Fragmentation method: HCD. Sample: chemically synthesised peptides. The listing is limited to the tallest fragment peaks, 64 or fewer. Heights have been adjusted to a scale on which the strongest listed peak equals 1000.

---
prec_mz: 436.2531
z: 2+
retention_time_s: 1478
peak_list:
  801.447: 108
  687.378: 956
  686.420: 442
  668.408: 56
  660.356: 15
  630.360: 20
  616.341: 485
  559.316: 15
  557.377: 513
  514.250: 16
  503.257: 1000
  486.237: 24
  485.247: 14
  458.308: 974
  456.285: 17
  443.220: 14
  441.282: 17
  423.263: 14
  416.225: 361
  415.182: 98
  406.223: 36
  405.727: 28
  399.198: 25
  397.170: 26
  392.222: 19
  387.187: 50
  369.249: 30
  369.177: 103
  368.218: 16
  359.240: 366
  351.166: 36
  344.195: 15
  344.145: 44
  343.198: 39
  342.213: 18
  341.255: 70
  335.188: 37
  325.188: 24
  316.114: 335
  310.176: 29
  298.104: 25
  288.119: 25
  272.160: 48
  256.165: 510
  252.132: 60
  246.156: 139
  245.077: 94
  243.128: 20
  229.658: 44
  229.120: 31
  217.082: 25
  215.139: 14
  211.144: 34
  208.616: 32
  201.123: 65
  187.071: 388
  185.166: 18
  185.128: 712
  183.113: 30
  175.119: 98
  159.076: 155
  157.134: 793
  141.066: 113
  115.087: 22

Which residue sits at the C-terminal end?
R = arginine.

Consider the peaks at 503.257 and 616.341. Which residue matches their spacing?
The match is leucine or isoleucine (L/I): gap 113.084, residue mass 113.084.

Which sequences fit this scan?
#1 ALAISPSGR (secure, 98%)

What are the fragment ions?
{"y1": 175.12, "y4": 416.23, "y4 2+": 208.62, "y5": 503.26, "y5 2+": 252.13, "y6": 616.34, "y7": 687.38, "y7 2+": 344.20, "b2": 185.13, "b3": 256.17, "b4": 369.25, "b5": 456.29, "y4-NH3": 399.20, "y5-H2O": 485.25, "y5-H2O 2+": 243.13, "y7-H2O 2+": 335.19, "y8-NH3 2+": 392.22, "a2": 157.13, "a4": 341.26, "internal IS-H2O": 183.11, "internal IS": 201.12, "internal AIS": 272.16}
Apparently also in the isolation window: ADEVVLAR [z=2] - b2 187.07, y2 246.16, b3 316.11, y3 359.24, b4 415.18, y4 458.31, b5 514.25, y5 557.38, y6 686.42, y7 801.45